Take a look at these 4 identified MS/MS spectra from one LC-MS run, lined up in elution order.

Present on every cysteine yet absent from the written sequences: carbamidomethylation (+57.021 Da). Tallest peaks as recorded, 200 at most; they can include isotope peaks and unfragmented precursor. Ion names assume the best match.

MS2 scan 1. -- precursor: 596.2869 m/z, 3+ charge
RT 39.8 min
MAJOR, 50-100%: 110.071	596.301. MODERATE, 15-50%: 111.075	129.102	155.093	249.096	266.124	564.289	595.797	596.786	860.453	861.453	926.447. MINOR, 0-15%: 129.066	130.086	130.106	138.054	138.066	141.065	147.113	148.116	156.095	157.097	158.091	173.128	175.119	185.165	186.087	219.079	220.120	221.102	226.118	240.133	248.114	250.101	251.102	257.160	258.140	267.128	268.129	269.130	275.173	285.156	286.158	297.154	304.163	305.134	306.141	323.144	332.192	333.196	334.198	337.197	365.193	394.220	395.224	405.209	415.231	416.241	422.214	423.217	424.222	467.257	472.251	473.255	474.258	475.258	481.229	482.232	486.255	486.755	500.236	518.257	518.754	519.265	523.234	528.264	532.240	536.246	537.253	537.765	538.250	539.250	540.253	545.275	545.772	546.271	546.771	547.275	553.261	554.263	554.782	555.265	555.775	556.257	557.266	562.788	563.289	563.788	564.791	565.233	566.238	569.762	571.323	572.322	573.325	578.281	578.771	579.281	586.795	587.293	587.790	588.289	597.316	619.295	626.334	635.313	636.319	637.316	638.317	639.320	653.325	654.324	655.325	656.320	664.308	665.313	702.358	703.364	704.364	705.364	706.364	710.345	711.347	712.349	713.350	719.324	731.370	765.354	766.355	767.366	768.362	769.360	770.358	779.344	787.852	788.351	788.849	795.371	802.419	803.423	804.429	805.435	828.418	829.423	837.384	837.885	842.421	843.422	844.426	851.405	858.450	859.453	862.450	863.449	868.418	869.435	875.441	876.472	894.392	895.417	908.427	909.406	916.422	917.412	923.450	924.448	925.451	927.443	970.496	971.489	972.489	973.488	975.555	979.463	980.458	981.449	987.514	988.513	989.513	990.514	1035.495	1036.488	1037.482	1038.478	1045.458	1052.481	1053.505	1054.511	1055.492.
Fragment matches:
* 175.119 = y1
* 304.163 = y2
* 405.209 = y3
* 565.233 = y4
* 664.308 = y5
* 765.354 = y6
* 894.392 = y7
* 719.324 = y12^2+
* 787.852 = y13^2+
* 837.384 = y14^2+
* 158.091 = y1-17
* 779.344 = y13-17^2+
* 875.441 = b8-18
* 185.165 = a2
* 523.234 = internal-HRND
* 110.071 = immonium H
* 111.075 = immonium H M+1
* 566.238 = y4 M+1
* 665.313 = y5 M+1
* 766.355 = y6 M+1
* 767.366 = y6 M+2
* 788.351 = y13^2+ M+1
* 788.849 = y13^2+ M+2
* 837.885 = y14^2+ M+1
Best candidate: IVHRNDGTETVCTER (99%)
Elemental formula: C71H119N25O27S; Calculated monoisotopic mass: 1785.8428 Da; Matched intensity: 19%; Bonds covered: 10 of 14; Order not shown by the fragments: R4-T8

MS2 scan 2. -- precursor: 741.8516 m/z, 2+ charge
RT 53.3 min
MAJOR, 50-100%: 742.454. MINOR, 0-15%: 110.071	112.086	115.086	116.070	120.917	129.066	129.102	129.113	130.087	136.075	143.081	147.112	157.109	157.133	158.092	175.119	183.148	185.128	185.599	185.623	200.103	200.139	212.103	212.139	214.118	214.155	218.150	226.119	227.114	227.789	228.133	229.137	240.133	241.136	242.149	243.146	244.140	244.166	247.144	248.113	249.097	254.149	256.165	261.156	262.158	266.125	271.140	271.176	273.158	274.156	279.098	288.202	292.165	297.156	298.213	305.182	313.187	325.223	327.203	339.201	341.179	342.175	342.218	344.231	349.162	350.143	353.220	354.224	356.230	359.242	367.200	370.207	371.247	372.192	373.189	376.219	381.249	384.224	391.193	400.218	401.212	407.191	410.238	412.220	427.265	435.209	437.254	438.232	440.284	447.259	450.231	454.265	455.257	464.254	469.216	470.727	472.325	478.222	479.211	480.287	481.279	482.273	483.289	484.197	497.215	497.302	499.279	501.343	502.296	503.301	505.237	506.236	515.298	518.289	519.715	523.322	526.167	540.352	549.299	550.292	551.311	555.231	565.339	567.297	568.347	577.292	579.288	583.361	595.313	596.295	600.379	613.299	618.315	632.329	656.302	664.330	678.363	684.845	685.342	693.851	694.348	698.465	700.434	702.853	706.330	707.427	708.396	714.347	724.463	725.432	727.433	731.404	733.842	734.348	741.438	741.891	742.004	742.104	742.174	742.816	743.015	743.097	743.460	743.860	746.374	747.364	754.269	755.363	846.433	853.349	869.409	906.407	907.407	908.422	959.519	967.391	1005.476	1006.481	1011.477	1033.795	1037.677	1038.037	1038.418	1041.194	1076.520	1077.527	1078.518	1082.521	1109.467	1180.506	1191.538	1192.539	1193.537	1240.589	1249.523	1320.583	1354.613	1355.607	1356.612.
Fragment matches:
* 175.119 = y1
* 391.193 = y3
* 505.237 = y4
* 618.315 = y5
* 746.374 = y6
* 906.407 = y7
* 1005.476 = y8
* 1076.520 = y9
* 1191.538 = y10
* 1354.613 = y11
* 292.165 = b2
* 407.191 = b3
* 577.292 = b5
* 157.109 = y1-18
* 158.092 = y1-17
* 274.156 = b2-18
* 549.299 = a5
* 112.086 = immonium R-17
* 129.113 = immonium R
* 136.075 = immonium Y
* 907.407 = y7 M+1
* 1006.481 = y8 M+1
* 1077.527 = y9 M+1
* 1192.539 = y10 M+1
* 1193.537 = y10 M+2
* 1355.607 = y11 M+1
* 1356.612 = y11 M+2
Best candidate: KYDAVCQINSER (99%)
Elemental formula: C61H99N19O22S; Calculated monoisotopic mass: 1481.6933 Da; Matched intensity: 5%; Bonds covered: 10 of 11; Order not shown by the fragments: S10-E11

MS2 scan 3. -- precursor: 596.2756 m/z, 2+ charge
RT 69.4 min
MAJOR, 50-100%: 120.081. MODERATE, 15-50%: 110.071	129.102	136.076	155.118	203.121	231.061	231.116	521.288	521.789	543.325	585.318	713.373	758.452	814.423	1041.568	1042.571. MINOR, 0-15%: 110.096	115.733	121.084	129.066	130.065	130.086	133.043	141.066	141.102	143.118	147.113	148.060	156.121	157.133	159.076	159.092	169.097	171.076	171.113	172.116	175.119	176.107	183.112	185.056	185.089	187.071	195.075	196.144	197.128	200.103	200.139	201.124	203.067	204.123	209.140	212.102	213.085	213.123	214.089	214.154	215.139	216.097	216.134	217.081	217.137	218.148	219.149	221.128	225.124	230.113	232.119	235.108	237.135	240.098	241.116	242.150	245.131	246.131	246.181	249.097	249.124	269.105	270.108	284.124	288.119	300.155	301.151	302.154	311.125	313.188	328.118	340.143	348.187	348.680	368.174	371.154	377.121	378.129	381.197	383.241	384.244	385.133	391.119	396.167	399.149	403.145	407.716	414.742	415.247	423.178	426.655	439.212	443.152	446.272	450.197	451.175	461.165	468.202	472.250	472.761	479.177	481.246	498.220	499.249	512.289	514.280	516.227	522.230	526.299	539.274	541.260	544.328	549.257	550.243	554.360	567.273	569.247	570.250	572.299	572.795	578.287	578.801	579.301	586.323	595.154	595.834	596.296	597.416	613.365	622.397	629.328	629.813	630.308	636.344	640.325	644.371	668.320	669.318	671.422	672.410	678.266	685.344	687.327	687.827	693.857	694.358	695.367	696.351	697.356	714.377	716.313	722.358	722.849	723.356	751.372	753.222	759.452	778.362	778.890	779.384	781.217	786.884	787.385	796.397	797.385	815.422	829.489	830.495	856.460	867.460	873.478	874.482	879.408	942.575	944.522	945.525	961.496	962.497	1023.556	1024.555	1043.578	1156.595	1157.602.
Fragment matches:
* 147.113 = y1
* 246.181 = y2
* 383.241 = y3
* 514.280 = y4
* 585.318 = y5
* 713.373 = y6
* 814.423 = y7
* 407.716 = y7^2+
* 961.496 = y8
* 481.246 = y8^2+
* 231.061 = b2
* 378.129 = b3
* 479.177 = b4
* 678.266 = b6
* 129.102 = y1-18
* 130.086 = y1-17
* 696.351 = y6-17
* 348.680 = y6-17^2+
* 472.250 = y8-18^2+
* 461.165 = b4-18
* 203.067 = a2
* 301.151 = internal-TQA
* 340.143 = internal-AMH
* 368.174 = internal-MHV
* 439.212 = internal-AMHV
* 468.202 = internal-QAMH
* 110.071 = immonium H
* 120.081 = immonium F
* 121.084 = immonium F M+1
* 384.244 = y3 M+1
* 586.323 = y5 M+1
* 697.356 = y6-17 M+1
* 714.377 = y6 M+1
* 815.422 = y7 M+1
* 962.497 = y8 M+1
Best candidate: DDFTQAMHVK (99%)
Elemental formula: C51H78N14O17S; Calculated monoisotopic mass: 1190.5390 Da; Matched intensity: 30%; Bonds covered: 8 of 9; Order not shown by the fragments: none

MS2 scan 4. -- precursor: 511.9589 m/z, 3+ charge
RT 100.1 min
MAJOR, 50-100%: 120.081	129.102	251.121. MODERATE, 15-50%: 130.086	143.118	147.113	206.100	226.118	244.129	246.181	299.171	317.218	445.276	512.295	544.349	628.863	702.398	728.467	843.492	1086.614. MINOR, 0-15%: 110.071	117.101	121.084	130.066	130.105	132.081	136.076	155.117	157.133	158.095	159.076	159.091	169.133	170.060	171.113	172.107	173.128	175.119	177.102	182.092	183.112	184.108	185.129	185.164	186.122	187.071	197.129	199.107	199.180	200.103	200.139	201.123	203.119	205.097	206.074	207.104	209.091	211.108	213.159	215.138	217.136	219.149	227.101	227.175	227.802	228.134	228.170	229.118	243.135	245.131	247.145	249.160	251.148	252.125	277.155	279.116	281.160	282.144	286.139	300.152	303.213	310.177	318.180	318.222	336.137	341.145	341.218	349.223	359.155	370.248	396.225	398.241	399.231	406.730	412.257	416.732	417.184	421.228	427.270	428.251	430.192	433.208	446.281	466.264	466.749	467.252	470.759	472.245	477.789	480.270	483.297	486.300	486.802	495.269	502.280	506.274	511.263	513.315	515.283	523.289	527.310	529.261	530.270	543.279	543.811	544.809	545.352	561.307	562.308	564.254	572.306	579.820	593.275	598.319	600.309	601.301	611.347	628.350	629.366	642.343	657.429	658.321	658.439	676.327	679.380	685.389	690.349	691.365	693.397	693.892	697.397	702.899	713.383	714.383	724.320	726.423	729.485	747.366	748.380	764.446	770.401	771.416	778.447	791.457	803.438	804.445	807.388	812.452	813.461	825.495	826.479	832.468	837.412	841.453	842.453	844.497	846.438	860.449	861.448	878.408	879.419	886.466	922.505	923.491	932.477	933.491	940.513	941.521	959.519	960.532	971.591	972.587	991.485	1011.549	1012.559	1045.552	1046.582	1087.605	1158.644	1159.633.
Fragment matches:
* 175.119 = y1
* 303.213 = y2
* 561.307 = y5
* 281.160 = y5^2+
* 690.349 = y6
* 803.438 = y7
* 932.477 = y8
* 466.749 = y8^2+
* 1045.552 = y9
* 523.289 = y9^2+
* 1158.644 = y10
* 579.820 = y10^2+
* 213.159 = b2
* 185.164 = a2
* 506.274 = p-17^3+
* 136.076 = immonium Y
* 562.308 = y5 M+1
* 804.445 = y7 M+1
Best candidate: VLYLLELESGNKR (90%)
Elemental formula: C69H116N18O21; Calculated monoisotopic mass: 1532.8562 Da; Matched intensity: 6%; Bonds covered: 9 of 12; Order not shown by the fragments: V1-L2, S9-N11
Probably mixed in: MFGIDKDAIVQAVK/3 at m/z 512.28, with y1 147.113, y2 246.181, b2 279.116, y3 317.218, b3 336.137, y4 445.276, y6 657.429, y7 728.467, y8 843.492, b8 878.408, y9 971.591, b9 991.485, y10 1086.614

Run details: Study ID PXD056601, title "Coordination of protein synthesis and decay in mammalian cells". Sample from Mus musculus. The study asks how changes in global protein synthesis rates alter protein degradation and dilution rates in mammalian cells. It combines live-cell imaging and modelling with label-free proteomics of mouse fibroblasts (NIH/3T3) and mouse embryonic stem cells (CGR8) treated with cycloheximide or DMSO vehicle. FASP digestion (TCEP reduction, iodoacetamide alkylation, trypsin/LysC), C18 StageTip desalting; nanoLC on 50 cm C18 column, 150 min gradient, Orbitrap Exploris 480, data-dependent HCD acquisition, label-free quantification. Protein cleavage by trypsin. MS instrument: Orbitrap Exploris 480 | fragmentation: HCD.